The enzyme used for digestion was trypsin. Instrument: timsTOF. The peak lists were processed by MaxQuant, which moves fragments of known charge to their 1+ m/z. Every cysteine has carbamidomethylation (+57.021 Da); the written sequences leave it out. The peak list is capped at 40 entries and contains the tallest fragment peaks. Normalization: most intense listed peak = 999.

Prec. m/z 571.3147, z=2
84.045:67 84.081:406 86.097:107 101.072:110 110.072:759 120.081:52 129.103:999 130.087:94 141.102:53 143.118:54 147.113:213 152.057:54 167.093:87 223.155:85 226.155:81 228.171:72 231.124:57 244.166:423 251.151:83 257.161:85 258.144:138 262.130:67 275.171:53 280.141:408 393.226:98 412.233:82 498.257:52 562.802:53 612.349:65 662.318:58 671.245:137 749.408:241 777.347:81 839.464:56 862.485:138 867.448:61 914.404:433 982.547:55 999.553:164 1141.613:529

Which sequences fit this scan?
AAHLHSLHQK
ID confidence: 99%

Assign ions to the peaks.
[(147.113, "y1"), (275.171, "y2"), (412.233, "y3"), (612.349, "y5"), (749.408, "y6"), (862.485, "y7"), (999.553, "y8"), (280.141, "b3"), (393.226, "b4"), (498.257, "b9++"), (129.103, "y1-H2O"), (130.087, "y1-NH3"), (257.161, "y2-H2O"), (258.144, "y2-NH3"), (262.130, "b3-H2O"), (562.802, "p-NH3++"), (223.155, "internal-HL-CO"), (251.151, "internal-HL"), (84.045, "imm(Q-NH3)"), (84.081, "imm(K-NH3)"), (86.097, "imm(L/I)"), (101.072, "imm(Q)"), (110.072, "imm(H)")]

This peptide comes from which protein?
Golgi-associated PDZ and coiled-coil motif-containing protein (Gopc, Q8BH60), residues 451 to 460.

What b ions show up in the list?
b3, b4 and b9.